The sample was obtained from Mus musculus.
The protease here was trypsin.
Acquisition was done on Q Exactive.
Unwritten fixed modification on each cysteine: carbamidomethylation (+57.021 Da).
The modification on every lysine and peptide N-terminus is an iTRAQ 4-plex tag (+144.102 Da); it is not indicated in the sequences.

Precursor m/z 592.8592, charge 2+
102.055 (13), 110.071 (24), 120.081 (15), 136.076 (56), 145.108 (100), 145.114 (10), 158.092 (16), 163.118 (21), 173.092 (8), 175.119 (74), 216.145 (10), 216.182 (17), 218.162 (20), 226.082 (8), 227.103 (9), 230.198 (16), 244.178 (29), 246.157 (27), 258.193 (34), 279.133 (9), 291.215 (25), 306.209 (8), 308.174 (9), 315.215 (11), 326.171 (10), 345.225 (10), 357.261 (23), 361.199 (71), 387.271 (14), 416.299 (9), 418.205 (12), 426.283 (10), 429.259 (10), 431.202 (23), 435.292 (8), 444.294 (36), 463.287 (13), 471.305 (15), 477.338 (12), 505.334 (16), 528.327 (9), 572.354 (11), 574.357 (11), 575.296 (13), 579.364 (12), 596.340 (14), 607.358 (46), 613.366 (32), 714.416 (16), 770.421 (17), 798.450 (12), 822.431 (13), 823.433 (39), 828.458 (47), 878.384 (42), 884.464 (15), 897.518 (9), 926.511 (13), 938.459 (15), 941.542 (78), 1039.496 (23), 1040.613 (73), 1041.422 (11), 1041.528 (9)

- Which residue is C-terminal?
  Residue: arginine (R).

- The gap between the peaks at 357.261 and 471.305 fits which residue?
  The separation is 114.044, consistent with asparagine (N) at residue mass 114.043.

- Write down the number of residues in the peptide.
  It has 9 residues.

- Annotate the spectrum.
  175.12 y1
387.27 y3
613.37 y5
714.42 y6
828.46 y7
941.54 y8
244.18 b1
357.26 b2
471.31 b3
572.35 b4
798.45 b6
897.52 b7
158.09 y1-NH3
596.34 y5-NH3
216.18 a1
326.17 PEV internal
102.06 immonium E
145.11 tag ion

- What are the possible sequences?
  1. VINTPEVLR	95%